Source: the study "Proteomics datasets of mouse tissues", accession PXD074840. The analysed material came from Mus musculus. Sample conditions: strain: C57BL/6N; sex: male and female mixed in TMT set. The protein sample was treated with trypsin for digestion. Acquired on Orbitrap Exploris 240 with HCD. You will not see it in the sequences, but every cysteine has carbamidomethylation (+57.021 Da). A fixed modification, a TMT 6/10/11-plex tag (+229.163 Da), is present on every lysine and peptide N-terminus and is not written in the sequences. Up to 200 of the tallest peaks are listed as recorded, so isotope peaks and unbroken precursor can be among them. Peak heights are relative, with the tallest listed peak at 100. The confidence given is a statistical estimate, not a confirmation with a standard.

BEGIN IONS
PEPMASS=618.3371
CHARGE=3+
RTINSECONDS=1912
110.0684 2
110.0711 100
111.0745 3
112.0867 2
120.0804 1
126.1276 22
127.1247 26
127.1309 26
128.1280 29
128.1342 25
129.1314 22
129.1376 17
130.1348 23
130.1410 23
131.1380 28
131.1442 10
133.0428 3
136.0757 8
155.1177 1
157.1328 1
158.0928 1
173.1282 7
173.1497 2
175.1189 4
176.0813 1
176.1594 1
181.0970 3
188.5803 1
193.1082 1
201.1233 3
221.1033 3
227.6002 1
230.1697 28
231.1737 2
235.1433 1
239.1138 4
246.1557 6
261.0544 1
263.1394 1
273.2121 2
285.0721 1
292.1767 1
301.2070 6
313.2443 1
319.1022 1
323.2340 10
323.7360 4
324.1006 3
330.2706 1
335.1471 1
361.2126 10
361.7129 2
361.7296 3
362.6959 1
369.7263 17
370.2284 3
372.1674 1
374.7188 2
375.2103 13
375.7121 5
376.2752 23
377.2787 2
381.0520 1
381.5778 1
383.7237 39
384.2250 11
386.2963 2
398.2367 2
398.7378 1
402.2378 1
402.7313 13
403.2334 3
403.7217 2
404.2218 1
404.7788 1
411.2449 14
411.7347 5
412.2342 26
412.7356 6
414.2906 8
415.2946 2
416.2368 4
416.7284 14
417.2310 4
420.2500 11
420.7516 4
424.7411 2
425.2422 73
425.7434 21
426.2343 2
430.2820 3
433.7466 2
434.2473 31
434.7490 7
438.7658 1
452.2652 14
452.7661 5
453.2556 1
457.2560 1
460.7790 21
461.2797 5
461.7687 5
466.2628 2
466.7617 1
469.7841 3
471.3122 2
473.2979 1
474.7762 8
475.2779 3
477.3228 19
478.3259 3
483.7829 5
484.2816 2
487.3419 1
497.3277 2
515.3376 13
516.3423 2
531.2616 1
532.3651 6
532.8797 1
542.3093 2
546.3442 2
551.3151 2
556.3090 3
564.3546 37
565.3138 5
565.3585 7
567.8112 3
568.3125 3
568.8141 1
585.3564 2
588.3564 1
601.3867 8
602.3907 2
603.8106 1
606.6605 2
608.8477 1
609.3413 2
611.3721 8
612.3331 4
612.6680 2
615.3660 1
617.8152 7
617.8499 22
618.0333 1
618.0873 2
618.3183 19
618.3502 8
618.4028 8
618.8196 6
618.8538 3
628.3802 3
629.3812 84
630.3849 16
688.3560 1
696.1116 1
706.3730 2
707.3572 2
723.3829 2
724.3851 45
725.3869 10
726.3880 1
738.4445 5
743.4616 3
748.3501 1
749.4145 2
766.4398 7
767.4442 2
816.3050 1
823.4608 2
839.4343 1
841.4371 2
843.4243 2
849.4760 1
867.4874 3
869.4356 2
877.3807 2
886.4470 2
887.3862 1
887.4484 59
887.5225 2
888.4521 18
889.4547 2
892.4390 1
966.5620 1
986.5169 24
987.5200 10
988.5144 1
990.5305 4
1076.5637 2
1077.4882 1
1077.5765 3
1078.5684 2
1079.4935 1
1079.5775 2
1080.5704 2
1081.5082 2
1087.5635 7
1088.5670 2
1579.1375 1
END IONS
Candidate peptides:
1. ALTNHTVYCSTK (0.99)
PTMs: only the fixed ones
Monoisotopic mass: 1851.9919 Da
Mass error: -1.3 ppm
Bonds covered: 11 of 11
Source protein: L-xylulose reductase (Dcxr, Q91X52)
Residues: 142-153
Organism: Mus musculus
Order not fixed by the main ion series: none
Peak identities:
mz,ion
110.0711,Imm-H
111.0745,Imm-H iso1
126.1276,tag reporter
127.1247,tag reporter
127.1309,tag reporter
128.1280,tag reporter
128.1342,tag reporter
129.1314,tag reporter
129.1376,tag reporter
130.1348,tag reporter
130.1410,tag reporter
131.1380,tag reporter
131.1442,tag reporter
133.0428,Imm-C(cam)
136.0757,Imm-Y
173.1282,int(TV-28)
201.1233,int(TV)
221.1033,int(HT-18)
230.1697,whole tag
231.1737,whole tag iso1
235.1433,int(VY-28)
239.1138,int(HT)
263.1394,int(VY)
273.2121,a1
301.2070,b1
324.1006,int(YC)
362.6959,y4(2+)
374.7188,b5-18(2+)
375.2103,b5-17(2+)
375.7121,b5-17(2+) iso1
376.2752,y1
377.2787,y1 iso1
383.7237,b5(2+)
384.2250,b5(2+) iso1
386.2963,a2
414.2906,b2
415.2946,b2 iso1
425.2422,b6-18(2+)
425.7434,b6-18(2+) iso1
434.2473,b6(2+)
434.7490,b6(2+) iso1
474.7762,b7-18(2+)
475.2779,b7-18(2+) iso1
477.3228,y2
478.3259,y2 iso1
483.7829,b7(2+)
484.2816,b7(2+) iso1
487.3419,a3
497.3277,b3-18
515.3376,b3
516.3423,b3 iso1
546.3442,y3-18
556.3090,b8-18(2+)
564.3546,y3
565.3138,b8(2+)
565.3585,y3 iso1
601.3867,a4
602.3907,a4 iso1
603.8106,y8-18(2+)
611.3721,b4-18
612.3331,p-18(3+)
612.6680,p-18(3+) iso1
629.3812,b4
630.3849,b4 iso1
706.3730,y4-18
707.3572,y4-17
724.3851,y4
725.3869,y4 iso1
726.3880,y4 iso2
738.4445,a5
749.4145,b5-17
766.4398,b5
767.4442,b5 iso1
849.4760,b6-18
867.4874,b6
869.4356,y5-18
887.4484,y5
888.4521,y5 iso1
889.4547,y5 iso2
966.5620,b7
986.5169,y6
987.5200,y6 iso1
1087.5635,y7
1088.5670,y7 iso1